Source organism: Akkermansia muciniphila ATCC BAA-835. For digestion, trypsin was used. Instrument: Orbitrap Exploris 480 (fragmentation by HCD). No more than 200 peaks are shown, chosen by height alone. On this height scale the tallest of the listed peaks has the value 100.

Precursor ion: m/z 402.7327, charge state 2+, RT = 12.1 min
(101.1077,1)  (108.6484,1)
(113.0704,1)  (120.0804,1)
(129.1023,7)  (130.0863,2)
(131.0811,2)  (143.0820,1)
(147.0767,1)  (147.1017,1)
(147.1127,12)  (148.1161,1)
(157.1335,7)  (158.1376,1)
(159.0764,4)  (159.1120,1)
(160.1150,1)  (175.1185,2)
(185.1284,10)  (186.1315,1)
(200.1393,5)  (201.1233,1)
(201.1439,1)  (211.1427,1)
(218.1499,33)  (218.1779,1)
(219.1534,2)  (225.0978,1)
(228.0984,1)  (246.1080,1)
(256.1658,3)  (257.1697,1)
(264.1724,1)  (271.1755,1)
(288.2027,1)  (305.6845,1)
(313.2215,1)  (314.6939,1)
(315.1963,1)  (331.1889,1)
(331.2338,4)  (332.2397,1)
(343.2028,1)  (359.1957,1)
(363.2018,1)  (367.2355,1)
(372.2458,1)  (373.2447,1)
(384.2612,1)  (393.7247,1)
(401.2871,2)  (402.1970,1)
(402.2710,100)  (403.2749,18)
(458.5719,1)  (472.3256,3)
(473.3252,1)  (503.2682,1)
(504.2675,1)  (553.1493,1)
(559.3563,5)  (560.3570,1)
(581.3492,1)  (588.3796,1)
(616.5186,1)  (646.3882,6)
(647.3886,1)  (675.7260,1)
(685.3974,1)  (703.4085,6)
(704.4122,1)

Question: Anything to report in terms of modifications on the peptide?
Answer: None.

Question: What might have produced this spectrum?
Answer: TGSSAILR (0.99)

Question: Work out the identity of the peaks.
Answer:
  646.3882 y6
  703.4085 y7
  559.3563 y5
  159.0764 b2
  472.3256 y4
  131.0811 a2
  175.1185 y1
  647.3886 y6 isotope
  288.2027 y2
  704.4122 y7 isotope
  343.2028 y7-H2O 2+
  314.6939 y6-H2O 2+
  228.0984 b3-H2O
  384.2612 y3-NH3
  473.3252 y4 isotope
  393.7247 p-H2O 2+
  685.3974 y7-H2O
  560.3570 y5 isotope
  246.1080 b3
  271.1755 y2-NH3
  315.1963 y6-H2O 2+ isotope

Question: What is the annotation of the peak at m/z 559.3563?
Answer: The ion y5 accounts for m/z 559.3563: the last 5 residues (SAILR), charge 1+.

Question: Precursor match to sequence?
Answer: Taking 402.7323 as the calculated m/z, the error equals +0.9 ppm.

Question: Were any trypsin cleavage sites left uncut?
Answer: No, none.